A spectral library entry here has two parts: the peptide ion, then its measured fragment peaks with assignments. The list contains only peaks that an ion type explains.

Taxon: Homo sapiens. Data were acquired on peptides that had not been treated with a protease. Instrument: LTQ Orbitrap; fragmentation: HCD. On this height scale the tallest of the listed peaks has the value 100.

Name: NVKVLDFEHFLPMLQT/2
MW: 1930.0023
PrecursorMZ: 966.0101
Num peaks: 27
110.071 49 H immonium
120.080 31 F immonium
186.123 100 a2
214.118 44 b2
230.112 63 y2-H2O
231.096 44 y2-NH3
248.123 27 y2
342.183 54 internal LPM
414.177 21 internal FEH
423.269 23 b4-H2O
441.280 62 b4
470.242 25 internal PMLQ
529.205 16 internal DFEH
541.783 39 b9^2
554.367 16 b5
561.243 16 internal FEHF
589.298 63 y5
615.317 50 b10^2
669.387 18 b6
785.911 17 b13^2
945.501 31 b8
1082.554 25 b9
1212.598 17 b10-NH3
1229.618 49 b10
1325.681 13 b11-NH3
1326.685 14 b11-NH3 iso1
1342.709 69 b11
Est. probability: 0.99

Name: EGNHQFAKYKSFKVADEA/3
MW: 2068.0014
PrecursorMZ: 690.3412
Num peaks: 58
110.071 80 H immonium
120.080 26 F immonium
136.075 80 Y immonium
159.076 15 a2
169.060 16 b2-H2O
171.112 15 internal VA
187.071 29 b2
200.138 17 internal AK
201.086 100 y2-H2O
217.081 35 internal DE-CO
219.097 15 y2
245.076 57 internal DE
266.124 19 internal HQ
276.170 15 internal FK
283.102 12 b3-H2O
286.138 14 internal VAD
292.164 34 internal KY
316.112 26 y3-H2O
334.123 12 y3
363.202 15 internal AKY
410.176 34 a4
420.161 48 b4-H2O
437.188 22 internal GNHQ
438.170 32 b4
462.270 33 internal SFKV
491.297 16 internal AKYK
529.243 15 b9-H2O^2
548.220 71 b5-H2O
566.231 48 b5
590.304 15 y15^3
593.292 14 b10-H2O^2
602.297 16 b10^2
632.329 23 y6
684.334 25 precursor-H2O^3
684.669 66 precursor-NH3^3
695.287 57 b6-H2O
713.296 36 b6
719.346 16 b12^2
752.394 14 y13^2
766.324 56 b7-H2O
774.395 18 b13-H2O^2
779.385 15 y7
783.393 15 b13^2
784.330 50 b7
807.411 13 y14-H2O^2
823.924 22 b14-H2O^2
824.419 27 b14-NH3^2
832.925 14 b14^2
848.417 12 y8-H2O
859.433 17 b15-H2O^2
866.424 68 y8
868.441 20 b15^2
894.418 20 b8-H2O
912.434 16 b8
917.450 16 b16-NH3^2
994.517 36 y9
1057.484 26 b9-H2O
1157.579 18 y10
Est. probability: 0.99

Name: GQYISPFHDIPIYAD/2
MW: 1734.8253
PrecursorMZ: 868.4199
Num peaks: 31
110.071 19 H immonium
120.080 15 F immonium
134.044 11 y1
136.075 100 Y immonium
169.060 20 b2-NH3
186.086 59 b2
205.081 24 y2
349.148 37 b3
366.175 11 internal HDI
368.143 20 y3
374.205 22 internal PIY
382.186 4 internal PFH
400.161 5 internal FHD
445.243 8 internal ISPF
469.216 4 internal SPFH
497.214 32 internal PFHD
578.280 17 y5
610.295 27 internal PFHDI
628.306 9 b11^2
707.345 5 internal PFHDIP
930.441 6 b8
1028.448 5 b9-NH3
1045.470 43 b9
1130.557 18 a10
1158.551 39 b10
1255.612 7 b11
1274.608 5 y11
1340.697 7 a12
1341.697 8 a12 iso1
1368.692 20 b12
1369.698 24 b12 iso1
Est. probability: 0.99